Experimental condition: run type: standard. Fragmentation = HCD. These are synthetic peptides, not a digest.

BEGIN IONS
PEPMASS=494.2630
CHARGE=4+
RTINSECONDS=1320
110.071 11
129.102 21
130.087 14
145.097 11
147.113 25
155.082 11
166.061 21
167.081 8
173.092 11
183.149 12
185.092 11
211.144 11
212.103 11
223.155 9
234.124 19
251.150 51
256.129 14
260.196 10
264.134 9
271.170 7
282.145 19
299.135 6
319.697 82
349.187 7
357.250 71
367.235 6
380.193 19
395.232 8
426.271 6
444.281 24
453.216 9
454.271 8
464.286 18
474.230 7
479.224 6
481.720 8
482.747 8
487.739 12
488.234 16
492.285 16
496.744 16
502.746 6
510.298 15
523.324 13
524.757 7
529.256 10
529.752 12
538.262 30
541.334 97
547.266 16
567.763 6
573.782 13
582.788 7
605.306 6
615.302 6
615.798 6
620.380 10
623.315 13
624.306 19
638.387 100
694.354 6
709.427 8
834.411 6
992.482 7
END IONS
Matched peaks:
  110.071 imm. H
  129.102 y1-H2O
  130.087 y1-NH3
  145.097 int AT-CO
  147.113 y1
  155.082 int AT-H2O
  167.081 int PS-H2O
  173.092 int AT
  183.149 int PL-CO
  185.092 int PS
  211.144 int PL
  212.103 int PN
  223.155 a2
  251.150 b2
  260.196 y2
  264.134 int PPS-H2O
  271.170 y5^2
  282.145 int PPS
  299.135 int PNS
  319.697 y6^2
  357.250 y3
  380.193 b3
  395.232 int PSPL
  426.271 y4-H2O
  444.281 y4
  487.739 b9-H2O^2
  488.234 b9-NH3^2
  492.285 int PPSPL
  496.744 b9^2
  523.324 y5-H2O
  538.262 b10-H2O^2
  541.334 y5
  547.266 b10^2
  573.782 b11-H2O^2
  582.788 b11^2
  605.306 b5-H2O
  620.380 y6-H2O
  623.315 b5
  624.306 b12-H2O^2
  638.387 y6
  709.427 y7
  834.411 b7
  992.482 b9
Proposed peptides:
1. IHEKDPNSATATAPPSPLK (confidence 99%)
Modifications: none
Chemical formula: C86H140N24O29
Precursor mass error: +0.6 ppm
Share of listed intensity explained: 81%
Residues whose order the peaks leave open: I1-H2, K4-D5, P6-N7, S8-A9